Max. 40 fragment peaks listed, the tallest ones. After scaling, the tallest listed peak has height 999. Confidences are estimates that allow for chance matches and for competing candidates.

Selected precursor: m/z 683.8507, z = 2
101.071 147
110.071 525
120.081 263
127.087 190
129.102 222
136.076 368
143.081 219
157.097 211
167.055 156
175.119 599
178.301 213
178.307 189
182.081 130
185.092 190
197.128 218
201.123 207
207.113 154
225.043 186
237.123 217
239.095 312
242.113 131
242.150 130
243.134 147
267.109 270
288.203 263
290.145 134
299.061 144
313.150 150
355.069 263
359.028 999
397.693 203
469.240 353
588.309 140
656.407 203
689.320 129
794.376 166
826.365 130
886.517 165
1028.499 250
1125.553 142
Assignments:
469.240 y4
1028.499 y11
1125.553 y12
143.081 b2
242.150 b3
110.071 immonium H
Match: AAVPSGASTGVHEAL, probability 75%
Neutral mass: 1365.687 Da

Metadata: Organism of origin: Scylla paramamosain. Label-free proteomics of mud crab gills to study responses to low (5 ppt) and high (33 ppt) salinity compared with 25 ppt control, after 6 hours and 10 days of exposure. Three individuals per group were sampled. The protease here was trypsin. Mass spectrometer: Orbitrap Fusion Lumos. Fragmentation method: HCD.